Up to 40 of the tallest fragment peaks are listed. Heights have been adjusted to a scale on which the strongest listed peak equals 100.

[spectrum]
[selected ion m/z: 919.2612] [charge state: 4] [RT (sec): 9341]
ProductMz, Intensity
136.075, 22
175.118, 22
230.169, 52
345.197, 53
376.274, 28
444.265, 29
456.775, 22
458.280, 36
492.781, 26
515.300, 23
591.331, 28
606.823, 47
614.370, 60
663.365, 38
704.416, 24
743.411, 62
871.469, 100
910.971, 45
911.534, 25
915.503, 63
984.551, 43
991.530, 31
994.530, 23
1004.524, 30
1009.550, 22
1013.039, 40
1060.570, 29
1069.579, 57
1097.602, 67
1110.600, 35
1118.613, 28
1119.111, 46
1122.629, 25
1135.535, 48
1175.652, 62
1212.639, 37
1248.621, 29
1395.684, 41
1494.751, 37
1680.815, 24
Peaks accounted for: 175.118 is y1; 230.169 is whole tag; 458.280 is b2; 515.300 is b3; 614.370 is b4; 743.411 is b5; 871.469 is b6; 911.534 is y8; 984.551 is b7; 1060.570 is y19-NH3++; 1118.613 is y20++; 1119.111 is y20++ 13C; 1122.629 is y10-NH3; 1212.639 is b9
Top candidate: (tmt)-IDGVEQLNNILVIGMTNRPDLIDEALLRPGR
Match probability: 0.90
PTMs: a TMT 6/10/11-plex tag on the N-terminus; Chemical formula: C157[13C]4H274N45[15N]O49S; Bonds covered: 10 of 30; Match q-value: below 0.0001; Source protein: Vesicle-fusing ATPase (NSF, A0ABI7Y1H0); Residues: 460-490; Species: Felis catus; Measured neutral mass: 3673.016 Da; Order taken from the database: I1-D2, V12-D23, E24-G30

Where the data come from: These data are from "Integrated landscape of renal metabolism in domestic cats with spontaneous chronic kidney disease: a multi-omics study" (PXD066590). The origin of the sample is Felis catus. Sample conditions: material: kidney medulla. The enzyme used for digestion was trypsin. The data come from Orbitrap Fusion Lumos.